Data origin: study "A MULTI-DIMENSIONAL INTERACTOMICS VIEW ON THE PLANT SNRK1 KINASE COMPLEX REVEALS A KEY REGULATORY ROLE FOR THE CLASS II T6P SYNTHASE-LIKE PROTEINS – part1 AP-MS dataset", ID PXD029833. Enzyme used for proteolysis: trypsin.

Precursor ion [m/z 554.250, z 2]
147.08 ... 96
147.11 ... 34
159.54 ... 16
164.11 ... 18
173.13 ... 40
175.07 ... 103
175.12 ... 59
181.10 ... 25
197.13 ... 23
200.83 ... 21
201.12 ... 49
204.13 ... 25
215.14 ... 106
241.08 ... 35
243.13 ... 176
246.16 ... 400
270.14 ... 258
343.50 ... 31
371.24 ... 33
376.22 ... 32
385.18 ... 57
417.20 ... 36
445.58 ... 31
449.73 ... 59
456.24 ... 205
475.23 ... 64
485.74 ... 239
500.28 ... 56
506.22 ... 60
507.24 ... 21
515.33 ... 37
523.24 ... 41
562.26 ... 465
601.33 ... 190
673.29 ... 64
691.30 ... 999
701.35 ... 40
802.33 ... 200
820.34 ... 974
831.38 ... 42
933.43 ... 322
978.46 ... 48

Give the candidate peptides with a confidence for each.
SSLEESNDAR (0.99)

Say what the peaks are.
175.12 y1
246.16 y2
475.23 y4
562.26 y5
691.30 y6
820.34 y7
933.43 y8
175.07 b2
417.20 b4
673.29 y6-H2O
802.33 y7-H2O
270.14 b3-H2O
147.08 a2
173.13 int SL-CO
201.12 int SL
215.14 int LE-CO
243.13 int LE
Likely interfering peptide: KFDDPQTQK (2+), giving y1 147.11, y3 376.22, b4 506.22, y5 601.33, y7 831.38, y8 978.46